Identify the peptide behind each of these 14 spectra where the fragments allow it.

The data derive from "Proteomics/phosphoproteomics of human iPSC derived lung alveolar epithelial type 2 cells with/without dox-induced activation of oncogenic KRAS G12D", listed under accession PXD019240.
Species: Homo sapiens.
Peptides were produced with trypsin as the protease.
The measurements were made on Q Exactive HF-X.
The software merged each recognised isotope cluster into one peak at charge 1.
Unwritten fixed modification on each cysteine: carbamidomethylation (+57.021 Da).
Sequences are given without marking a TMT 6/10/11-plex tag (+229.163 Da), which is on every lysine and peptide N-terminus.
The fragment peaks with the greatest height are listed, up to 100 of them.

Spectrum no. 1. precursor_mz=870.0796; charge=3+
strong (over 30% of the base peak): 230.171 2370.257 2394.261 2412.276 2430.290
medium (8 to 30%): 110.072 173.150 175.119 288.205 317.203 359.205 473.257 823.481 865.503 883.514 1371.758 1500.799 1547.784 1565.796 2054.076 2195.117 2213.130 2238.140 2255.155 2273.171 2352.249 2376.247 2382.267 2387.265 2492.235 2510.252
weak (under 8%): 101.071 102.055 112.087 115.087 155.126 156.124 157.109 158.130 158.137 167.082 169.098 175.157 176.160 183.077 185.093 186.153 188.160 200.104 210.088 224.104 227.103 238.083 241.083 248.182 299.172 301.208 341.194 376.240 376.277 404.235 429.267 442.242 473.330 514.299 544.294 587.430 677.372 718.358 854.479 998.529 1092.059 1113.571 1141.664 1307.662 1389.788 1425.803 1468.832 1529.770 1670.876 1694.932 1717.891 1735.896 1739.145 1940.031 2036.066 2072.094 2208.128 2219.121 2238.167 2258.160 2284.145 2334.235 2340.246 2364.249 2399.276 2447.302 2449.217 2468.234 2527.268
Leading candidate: SSS(+79.97)ASSPEMKDGLPRT(+79.97)PSR - likely; SSSASS(+79.97)PEMKDGLPRT(+79.97)PSR - long shot; SSSAS(+79.97)SPEMKDGLPRT(+79.97)PSR - long shot
Species: Homo sapiens
What each peak is (first sequence):
* 102.06 = Imm-E
* 112.09 = Imm-R-17
* 157.11 = y1-18
* 175.12 = y1
* 230.17 = intact tag
* 317.20 = b1
* 341.19 = y3-18
* 359.21 = y3
* 376.24 = a2
* 404.24 = b2
* 442.24 = y4-98
* 473.26 = b3-98
* 544.29 = b4-98
* 718.36 = b6-98
* 865.50 = y8-98
* 1468.83 = y11-98
* 1547.78 = b11-98
* 1694.93 = y13-98
* 1717.89 = b13-98
* 1940.03 = y16-98

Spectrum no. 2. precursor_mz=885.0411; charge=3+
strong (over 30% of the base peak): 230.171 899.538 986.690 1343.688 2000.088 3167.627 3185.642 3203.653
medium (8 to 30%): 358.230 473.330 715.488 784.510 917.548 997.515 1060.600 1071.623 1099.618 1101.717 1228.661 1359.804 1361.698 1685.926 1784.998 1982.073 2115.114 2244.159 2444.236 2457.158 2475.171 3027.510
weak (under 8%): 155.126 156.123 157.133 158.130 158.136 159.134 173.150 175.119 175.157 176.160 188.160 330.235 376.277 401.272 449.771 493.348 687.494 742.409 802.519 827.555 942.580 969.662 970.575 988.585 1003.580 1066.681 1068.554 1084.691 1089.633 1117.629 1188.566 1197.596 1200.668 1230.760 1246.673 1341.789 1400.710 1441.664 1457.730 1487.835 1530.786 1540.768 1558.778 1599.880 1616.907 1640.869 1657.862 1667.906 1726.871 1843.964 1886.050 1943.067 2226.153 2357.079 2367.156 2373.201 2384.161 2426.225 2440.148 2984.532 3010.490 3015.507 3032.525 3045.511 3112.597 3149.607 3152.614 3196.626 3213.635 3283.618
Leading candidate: not identified

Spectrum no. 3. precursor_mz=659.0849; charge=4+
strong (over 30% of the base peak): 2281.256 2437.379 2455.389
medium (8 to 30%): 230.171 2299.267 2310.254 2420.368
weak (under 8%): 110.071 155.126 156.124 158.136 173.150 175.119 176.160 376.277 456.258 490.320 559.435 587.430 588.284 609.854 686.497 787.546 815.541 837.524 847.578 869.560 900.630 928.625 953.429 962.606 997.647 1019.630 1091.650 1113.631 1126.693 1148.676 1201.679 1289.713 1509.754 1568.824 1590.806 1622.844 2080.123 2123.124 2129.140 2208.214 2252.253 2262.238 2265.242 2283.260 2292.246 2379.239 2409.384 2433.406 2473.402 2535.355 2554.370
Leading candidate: unassigned

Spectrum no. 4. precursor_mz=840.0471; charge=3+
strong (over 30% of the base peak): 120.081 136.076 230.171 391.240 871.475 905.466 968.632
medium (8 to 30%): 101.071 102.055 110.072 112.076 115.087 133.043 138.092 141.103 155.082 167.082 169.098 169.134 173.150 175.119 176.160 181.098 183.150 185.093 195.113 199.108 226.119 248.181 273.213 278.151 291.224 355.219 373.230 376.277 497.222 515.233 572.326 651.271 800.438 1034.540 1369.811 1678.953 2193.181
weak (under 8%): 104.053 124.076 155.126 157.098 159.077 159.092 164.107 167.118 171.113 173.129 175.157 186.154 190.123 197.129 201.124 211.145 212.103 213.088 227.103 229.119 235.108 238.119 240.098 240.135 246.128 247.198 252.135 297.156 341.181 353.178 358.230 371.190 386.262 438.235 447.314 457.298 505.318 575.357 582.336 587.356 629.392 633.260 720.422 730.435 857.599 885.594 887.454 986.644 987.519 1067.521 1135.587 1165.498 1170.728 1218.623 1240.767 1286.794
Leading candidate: no confident match

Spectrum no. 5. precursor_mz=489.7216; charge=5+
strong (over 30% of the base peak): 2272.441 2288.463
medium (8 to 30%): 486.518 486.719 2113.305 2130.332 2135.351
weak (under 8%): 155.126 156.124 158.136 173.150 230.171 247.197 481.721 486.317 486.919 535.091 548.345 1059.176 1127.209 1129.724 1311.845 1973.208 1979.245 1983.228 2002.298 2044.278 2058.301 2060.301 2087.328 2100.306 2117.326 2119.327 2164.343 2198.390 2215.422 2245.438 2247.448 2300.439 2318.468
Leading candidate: not identified

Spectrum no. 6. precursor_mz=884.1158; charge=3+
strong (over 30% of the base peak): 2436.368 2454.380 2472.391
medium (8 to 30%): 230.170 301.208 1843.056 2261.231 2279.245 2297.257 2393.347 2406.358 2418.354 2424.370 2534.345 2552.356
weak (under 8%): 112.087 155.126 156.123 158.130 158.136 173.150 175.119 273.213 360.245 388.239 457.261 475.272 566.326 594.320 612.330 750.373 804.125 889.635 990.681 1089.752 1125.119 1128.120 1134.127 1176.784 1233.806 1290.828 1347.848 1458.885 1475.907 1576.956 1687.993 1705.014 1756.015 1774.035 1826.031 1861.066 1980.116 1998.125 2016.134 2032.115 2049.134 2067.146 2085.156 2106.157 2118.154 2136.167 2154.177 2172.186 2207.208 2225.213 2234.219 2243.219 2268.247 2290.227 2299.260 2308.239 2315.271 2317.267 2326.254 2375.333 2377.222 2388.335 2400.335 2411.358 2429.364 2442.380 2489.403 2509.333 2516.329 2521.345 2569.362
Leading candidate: ASSHS(+79.97)S(+79.97)QTQGGGSVTKKR - likely; ASS(+79.97)HSS(+79.97)QTQGGGSVTKKR - long shot
Species: Homo sapiens
What each peak is (first sequence):
* 112.09 = Imm-R-17
* 175.12 = y1
* 230.17 = intact tag
* 273.21 = a1
* 301.21 = b1
* 360.25 = a2
* 388.24 = b2
* 457.26 = b3-18
* 475.27 = b3
* 594.32 = b4-18
* 612.33 = b4
* 889.64 = y3
* 990.68 = y4
* 1089.75 = y5
* 1176.78 = y6
* 1233.81 = y7
* 1290.83 = y8
* 1347.85 = y9
* 1458.89 = y10-17
* 1475.91 = y10
* 1576.96 = y11
* 1687.99 = y12-17
* 1705.01 = y12
* 1774.04 = y13-98

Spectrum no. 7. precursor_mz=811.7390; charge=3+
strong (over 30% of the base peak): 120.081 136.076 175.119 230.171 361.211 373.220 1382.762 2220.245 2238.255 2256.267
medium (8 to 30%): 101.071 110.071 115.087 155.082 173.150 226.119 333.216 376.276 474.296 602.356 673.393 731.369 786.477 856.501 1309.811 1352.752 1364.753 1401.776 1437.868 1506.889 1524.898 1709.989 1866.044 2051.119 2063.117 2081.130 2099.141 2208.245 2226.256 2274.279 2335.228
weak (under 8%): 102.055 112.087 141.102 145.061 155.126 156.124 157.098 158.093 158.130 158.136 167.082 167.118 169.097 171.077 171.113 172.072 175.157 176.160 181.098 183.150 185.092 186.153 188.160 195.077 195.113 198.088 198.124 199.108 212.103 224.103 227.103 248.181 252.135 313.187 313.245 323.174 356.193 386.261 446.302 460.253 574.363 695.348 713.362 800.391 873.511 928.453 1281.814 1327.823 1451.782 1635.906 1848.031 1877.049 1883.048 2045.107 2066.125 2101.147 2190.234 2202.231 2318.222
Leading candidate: MLQAIS(+79.97)PKQS(+79.97)PSSSPTR - very likely
Monoisotopic mass: 2432.1942 Da
Bond coverage: 9 of 16
Species: Homo sapiens
What each peak is:
* 101.07 = Imm-Q
* 112.09 = Imm-R-17
* 158.09 = y1-17
* 175.12 = y1
* 230.17 = intact tag
* 313.19 = internal-LQA
* 333.22 = a1
* 356.19 = y3-17
* 361.21 = b1
* 373.22 = y3
* 446.30 = a2
* 460.25 = y4
* 474.30 = b2
* 574.36 = a3
* 602.36 = b3
* 673.39 = b4
* 713.36 = y7-18
* 731.37 = y7
* 786.48 = b5
* 800.39 = y8-98
* 928.45 = y9-98
* 1309.81 = b8-98
* 1382.76 = y11-98
* 1437.87 = b9-98

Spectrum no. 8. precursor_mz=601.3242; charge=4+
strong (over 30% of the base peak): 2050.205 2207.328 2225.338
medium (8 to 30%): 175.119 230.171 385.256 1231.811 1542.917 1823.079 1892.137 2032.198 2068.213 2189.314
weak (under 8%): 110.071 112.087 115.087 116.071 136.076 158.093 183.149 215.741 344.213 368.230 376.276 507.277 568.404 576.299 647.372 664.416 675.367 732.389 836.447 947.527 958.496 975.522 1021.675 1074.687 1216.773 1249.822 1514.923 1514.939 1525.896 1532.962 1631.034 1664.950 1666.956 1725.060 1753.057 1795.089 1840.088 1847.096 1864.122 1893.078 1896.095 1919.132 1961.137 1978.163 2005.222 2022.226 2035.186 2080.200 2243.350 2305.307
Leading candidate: NYS(+79.97)VGSRPLKPLS(+79.97)PLR - near certain
Monoisotopic mass: 2401.2690 Da
Bond coverage: 4 of 15
Species: Homo sapiens
What each peak is:
* 112.09 = Imm-R-17
* 136.08 = Imm-Y
* 158.09 = y1-17
* 175.12 = y1
* 230.17 = intact tag
* 344.21 = b1
* 368.23 = y3-17
* 385.26 = y3
* 507.28 = b2
* 568.40 = internal-PLK
* 576.30 = b3-98
* 664.42 = y6-98
* 675.37 = b4-98
* 732.39 = b5-98
* 975.52 = b7-98
* 1021.68 = y7-98
* 1231.81 = y9-98
* 1542.92 = b10-98
* 1631.03 = y13-98
* 1753.06 = b12-98

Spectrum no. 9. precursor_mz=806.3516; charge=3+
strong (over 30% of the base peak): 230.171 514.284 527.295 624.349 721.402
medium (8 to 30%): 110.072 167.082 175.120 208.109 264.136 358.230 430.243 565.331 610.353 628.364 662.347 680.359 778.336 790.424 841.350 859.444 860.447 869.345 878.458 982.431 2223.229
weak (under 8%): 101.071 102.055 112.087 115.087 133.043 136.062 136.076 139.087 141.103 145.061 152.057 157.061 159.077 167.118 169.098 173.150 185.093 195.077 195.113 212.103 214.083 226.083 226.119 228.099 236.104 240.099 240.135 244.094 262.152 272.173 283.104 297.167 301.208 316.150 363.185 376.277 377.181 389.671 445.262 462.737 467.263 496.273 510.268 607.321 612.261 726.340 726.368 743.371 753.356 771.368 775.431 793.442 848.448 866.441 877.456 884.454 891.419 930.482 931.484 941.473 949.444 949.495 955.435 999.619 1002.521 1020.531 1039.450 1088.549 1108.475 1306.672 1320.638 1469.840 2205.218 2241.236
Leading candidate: AGSS(+79.97)PCLGSSSAASS(+79.97)PPPPASR - likely; AGSS(+79.97)PCLGS(+79.97)SSAASSPPPPASR - long shot
Species: Homo sapiens
What each peak is (first sequence):
* 112.09 = Imm-R-17
* 133.04 = Imm-C(cam)
* 141.10 = internal-PA-28
* 145.06 = internal-GS
* 159.08 = internal-SA
* 167.12 = internal-PP-28
* 169.10 = internal-PA
* 175.12 = y1
* 195.11 = internal-PP
* 230.17 = intact tag
* 262.15 = y2
* 301.21 = b1
* 358.23 = b2
* 430.24 = y4
* 445.26 = b3
* 510.27 = y5-17
* 514.28 = b4-98
* 527.30 = y5
* 607.32 = y6-17
* 612.26 = b4
* 624.35 = y6
* 721.40 = y7
* 771.37 = b6-98
* 790.42 = y8-98
* 841.35 = a6
* 869.35 = b6
* 877.46 = y9-98
* 884.45 = b7-98
* 941.47 = b8-98
* 982.43 = b7
* 1039.45 = b8
* 1108.48 = b9-18

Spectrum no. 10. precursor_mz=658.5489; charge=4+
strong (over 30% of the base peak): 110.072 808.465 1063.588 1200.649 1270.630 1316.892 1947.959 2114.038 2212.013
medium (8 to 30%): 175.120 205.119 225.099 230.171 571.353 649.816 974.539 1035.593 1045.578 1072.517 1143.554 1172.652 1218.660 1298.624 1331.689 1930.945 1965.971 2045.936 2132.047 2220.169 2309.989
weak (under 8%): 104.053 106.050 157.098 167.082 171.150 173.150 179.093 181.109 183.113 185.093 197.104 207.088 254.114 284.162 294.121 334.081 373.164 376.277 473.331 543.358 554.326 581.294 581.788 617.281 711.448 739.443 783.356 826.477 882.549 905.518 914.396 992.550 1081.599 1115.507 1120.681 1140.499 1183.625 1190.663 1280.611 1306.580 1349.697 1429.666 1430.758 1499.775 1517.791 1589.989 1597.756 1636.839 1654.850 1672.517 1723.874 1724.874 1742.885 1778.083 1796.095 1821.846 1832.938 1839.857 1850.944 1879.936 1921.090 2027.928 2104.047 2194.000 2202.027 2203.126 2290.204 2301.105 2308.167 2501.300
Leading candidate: RGQPAS(+79.97)PSAHMVSHSHS(+79.97)PSVVS - toss-up; RGQPAS(+79.97)PSAHMVSHS(+79.97)HSPSVVS - long shot; RGQPASPS(+79.97)AHMVSHSHS(+79.97)PSVVS - long shot; RGQPAS(+79.97)PSAHMVSHSHSPS(+79.97)VVS - long shot
Species: Homo sapiens
What each peak is (first sequence):
* 104.05 = Imm-M
* 106.05 = y1
* 110.07 = Imm-H
* 157.10 = internal-PS-28
* 167.08 = internal-PS-18
* 185.09 = internal-PS
* 197.10 = internal-SH-28
* 205.12 = y2
* 207.09 = internal-SH-18
* 225.10 = internal-SH
* 230.17 = intact tag
* 284.16 = internal-PSV
* 543.36 = a3
* 554.33 = b3-17
* 571.35 = b3
* 649.82 = b10^2+
* 711.45 = a5
* 739.44 = b5
* 808.47 = b6-98
* 905.52 = b7-98
* 992.55 = b8-98
* 1063.59 = b9-98
* 1072.52 = b8-18
* 1115.51 = b19-98^2+
* 1143.55 = b9-18
* 1200.65 = b10-98
* 1270.63 = a10
* 1280.61 = b10-18
* 1298.62 = b10
* 1331.69 = b11-98
* 1429.67 = b11
* 1430.76 = b12-98
* 1517.79 = b13-98
* 1597.76 = b13-18
* 1654.85 = b14-98
* 1821.85 = b15-18
* 1839.86 = b15
* 2045.94 = b17-98
* 2309.99 = b19-18

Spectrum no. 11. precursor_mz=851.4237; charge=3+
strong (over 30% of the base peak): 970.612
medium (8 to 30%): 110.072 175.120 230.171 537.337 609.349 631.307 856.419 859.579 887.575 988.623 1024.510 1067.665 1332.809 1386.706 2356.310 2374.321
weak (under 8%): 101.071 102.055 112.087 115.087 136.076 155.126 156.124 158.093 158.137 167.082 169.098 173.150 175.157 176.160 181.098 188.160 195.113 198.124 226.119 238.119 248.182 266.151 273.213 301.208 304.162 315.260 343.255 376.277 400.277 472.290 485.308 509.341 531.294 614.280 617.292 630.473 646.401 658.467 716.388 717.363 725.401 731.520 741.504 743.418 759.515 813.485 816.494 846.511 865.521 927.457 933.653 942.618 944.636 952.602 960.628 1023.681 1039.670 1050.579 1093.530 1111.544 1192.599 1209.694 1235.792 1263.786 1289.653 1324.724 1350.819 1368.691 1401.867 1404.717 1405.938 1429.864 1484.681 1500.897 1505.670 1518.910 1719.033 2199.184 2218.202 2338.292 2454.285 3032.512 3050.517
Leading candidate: AKTQT(+79.97)PPVS(+79.97)PAPQPTEER - near certain
Monoisotopic mass: 2551.2490 Da
Bond coverage: 11 of 17
Species: Homo sapiens
What each peak is:
* 101.07 = Imm-Q
* 102.06 = Imm-E
* 112.09 = Imm-R-17
* 158.09 = y1-17
* 169.10 = internal-PA
* 175.12 = y1
* 195.11 = internal-PP
* 198.12 = internal-PQ-28
* 226.12 = internal-PQ
* 230.17 = intact tag
* 266.15 = internal-PAP
* 273.21 = a1
* 301.21 = b1
* 304.16 = y2
* 614.28 = y5-17
* 630.47 = a2
* 631.31 = y5
* 658.47 = b2
* 731.52 = a3
* 741.50 = b3-18
* 759.52 = b3
* 856.42 = y7
* 859.58 = a4
* 887.58 = b4
* 927.46 = y8
* 970.61 = b5-98
* 1024.51 = y9
* 1050.58 = b5-18
* 1067.67 = b6-98
* 1093.53 = y10-98
* 1192.60 = y11-98
* 1263.79 = b8-98
* 1289.65 = y12-98
* 1386.71 = y13-98
* 1484.68 = y13

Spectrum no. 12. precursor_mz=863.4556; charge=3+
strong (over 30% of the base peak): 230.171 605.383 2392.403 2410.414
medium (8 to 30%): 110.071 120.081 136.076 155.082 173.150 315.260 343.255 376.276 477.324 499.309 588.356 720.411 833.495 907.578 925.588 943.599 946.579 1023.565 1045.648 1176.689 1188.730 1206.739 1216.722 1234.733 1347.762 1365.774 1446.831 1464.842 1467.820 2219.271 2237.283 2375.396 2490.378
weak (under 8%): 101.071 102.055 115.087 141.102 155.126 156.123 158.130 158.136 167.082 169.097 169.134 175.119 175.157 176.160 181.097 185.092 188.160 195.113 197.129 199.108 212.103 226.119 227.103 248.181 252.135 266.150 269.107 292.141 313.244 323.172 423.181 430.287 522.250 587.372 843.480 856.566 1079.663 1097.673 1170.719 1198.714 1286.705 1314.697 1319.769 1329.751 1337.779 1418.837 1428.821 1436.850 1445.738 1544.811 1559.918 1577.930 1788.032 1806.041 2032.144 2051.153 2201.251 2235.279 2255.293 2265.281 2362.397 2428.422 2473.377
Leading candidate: ISS(+79.97)KS(+79.97)PGHMVILDQTK - near certain
Monoisotopic mass: 2587.3455 Da
Bond coverage: 11 of 15
Species: Homo sapiens
What each peak is:
* 101.07 = Imm-Q
* 110.07 = Imm-H
* 230.17 = intact tag
* 292.14 = internal-PGH
* 315.26 = a1
* 343.26 = b1
* 376.28 = y1
* 423.18 = internal-PGHM
* 430.29 = b2
* 477.32 = y2
* 499.31 = b3-98
* 522.25 = internal-PGHMV
* 587.37 = y3-18
* 588.36 = y3-17
* 605.38 = y3
* 720.41 = y4
* 833.50 = y5
* 856.57 = b4-98
* 946.58 = y6
* 1023.57 = b5-98
* 1045.65 = y7
* 1176.69 = y8
* 1314.70 = b8-98
* 1445.74 = b9-98
* 1467.82 = y11
* 1544.81 = b10-98

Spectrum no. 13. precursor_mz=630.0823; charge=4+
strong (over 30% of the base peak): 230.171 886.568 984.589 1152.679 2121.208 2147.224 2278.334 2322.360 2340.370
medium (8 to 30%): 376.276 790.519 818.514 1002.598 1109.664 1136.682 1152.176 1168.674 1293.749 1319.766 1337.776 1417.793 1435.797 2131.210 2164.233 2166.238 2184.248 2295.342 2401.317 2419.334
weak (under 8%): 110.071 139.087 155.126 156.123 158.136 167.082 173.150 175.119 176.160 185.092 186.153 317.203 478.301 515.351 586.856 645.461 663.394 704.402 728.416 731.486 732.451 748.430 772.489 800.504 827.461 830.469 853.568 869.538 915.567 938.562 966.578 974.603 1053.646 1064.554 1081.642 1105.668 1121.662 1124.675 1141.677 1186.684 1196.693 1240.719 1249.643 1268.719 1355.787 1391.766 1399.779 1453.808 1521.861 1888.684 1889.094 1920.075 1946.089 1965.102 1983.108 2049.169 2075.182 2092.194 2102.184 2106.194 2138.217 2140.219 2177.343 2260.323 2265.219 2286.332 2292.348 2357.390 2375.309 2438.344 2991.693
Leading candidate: SGKSPS(+79.97)PSPTS(+79.97)PGSLRK - very likely; SGKSPSPSPT(+79.97)S(+79.97)PGSLRK - long shot
Monoisotopic mass: 2516.3010 Da
Bond coverage: 7 of 16
Species: Homo sapiens
What each peak is (first sequence):
* 230.17 = intact tag
* 317.20 = b1
* 376.28 = y1
* 478.30 = y7-98^2+
* 515.35 = y2-17
* 645.46 = y3
* 731.49 = b3
* 772.49 = y5-17
* 790.52 = a4
* 800.50 = b4-18
* 818.51 = b4
* 869.54 = y6-17
* 886.57 = y6
* 915.57 = b5
* 984.59 = b6-98
* 1064.55 = b6-18
* 1081.64 = b7-98
* 1168.67 = b8-98
* 1240.72 = y10-98
* 1337.78 = y11-98

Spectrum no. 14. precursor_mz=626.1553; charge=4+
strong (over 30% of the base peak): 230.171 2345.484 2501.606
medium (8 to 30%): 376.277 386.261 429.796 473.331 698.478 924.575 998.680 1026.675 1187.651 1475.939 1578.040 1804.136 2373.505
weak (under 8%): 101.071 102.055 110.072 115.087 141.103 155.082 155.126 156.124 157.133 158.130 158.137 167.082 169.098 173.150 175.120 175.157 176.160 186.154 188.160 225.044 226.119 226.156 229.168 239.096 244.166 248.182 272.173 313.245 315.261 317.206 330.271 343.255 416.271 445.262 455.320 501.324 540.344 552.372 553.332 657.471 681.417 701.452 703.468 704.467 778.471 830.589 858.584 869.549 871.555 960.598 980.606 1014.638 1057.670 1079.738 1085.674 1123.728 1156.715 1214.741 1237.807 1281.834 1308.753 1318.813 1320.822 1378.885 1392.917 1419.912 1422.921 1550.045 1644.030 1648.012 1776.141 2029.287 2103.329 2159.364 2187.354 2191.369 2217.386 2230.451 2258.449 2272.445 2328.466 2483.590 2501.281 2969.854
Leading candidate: LLILLLGSWALFFRRPK - very likely
Monoisotopic mass: 2500.5816 Da
Bond coverage: 4 of 16
Species: Homo sapiens
What each peak is:
* 230.17 = intact tag
* 315.26 = a1
* 343.26 = b1
* 376.28 = y1
* 455.32 = y2-18
* 473.33 = y2
* 540.34 = y6^2+
* 1014.64 = y15-18^2+
* 1422.92 = b11
* 2029.29 = b15
* 2159.36 = y16
* 2501.61 = precursor